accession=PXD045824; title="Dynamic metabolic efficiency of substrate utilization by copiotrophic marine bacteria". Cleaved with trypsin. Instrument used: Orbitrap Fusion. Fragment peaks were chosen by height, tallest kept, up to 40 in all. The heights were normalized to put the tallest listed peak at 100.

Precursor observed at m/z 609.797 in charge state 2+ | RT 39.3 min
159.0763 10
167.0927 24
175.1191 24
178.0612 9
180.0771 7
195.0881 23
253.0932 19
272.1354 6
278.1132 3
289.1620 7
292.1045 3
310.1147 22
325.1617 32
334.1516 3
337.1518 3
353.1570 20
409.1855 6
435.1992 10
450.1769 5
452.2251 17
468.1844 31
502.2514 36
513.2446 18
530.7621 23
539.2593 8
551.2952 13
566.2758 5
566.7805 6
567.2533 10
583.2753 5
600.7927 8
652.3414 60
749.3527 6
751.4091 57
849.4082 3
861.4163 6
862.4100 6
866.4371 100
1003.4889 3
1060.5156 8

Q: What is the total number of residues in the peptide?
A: 11 residues in total.

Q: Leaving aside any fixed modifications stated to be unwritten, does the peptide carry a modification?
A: No, none.

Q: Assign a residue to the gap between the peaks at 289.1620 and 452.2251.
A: Taking the difference yields 163.0631, in agreement with tyrosine (Y), residue mass 163.0633.

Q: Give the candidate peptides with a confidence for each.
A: SAGHDVTVYNR (0.99)

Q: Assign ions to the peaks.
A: b2 (159.0763); internal-GH-CO (167.0927); y1 (175.1191); internal-GH (195.0881); internal-HD (253.0932); y2-NH3 (272.1354); internal-YN (278.1132); y2 (289.1620); internal-GHD (310.1147); a4 (325.1617); b4 (353.1570); internal-GHDV (409.1855); y3-NH3 (435.1992); b5-H2O (450.1769); y3 (452.2251); b5 (468.1844); y8++ (502.2514); y9++ (530.7621); a6 (539.2593); y4 (551.2952); y10++ (566.2758); y10++ isotope (566.7805); b6 (567.2533); prec-H2O++ (600.7927); y5 (652.3414); b8-H2O (749.3527); y6 (751.4091); y7-NH3 (849.4082); y7 (866.4371); y8 (1003.4889); y9 (1060.5156)

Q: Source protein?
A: 6-phosphogluconate dehydrogenase domain protein (SPO0792, Q5LVB0, Ruegeria pomeroyi), residues 22 to 32.

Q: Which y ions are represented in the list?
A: y1, y2, y3, y4, y5, y6, y7, y8, y9 and y10.

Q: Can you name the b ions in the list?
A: b2, b4, b5 and b6.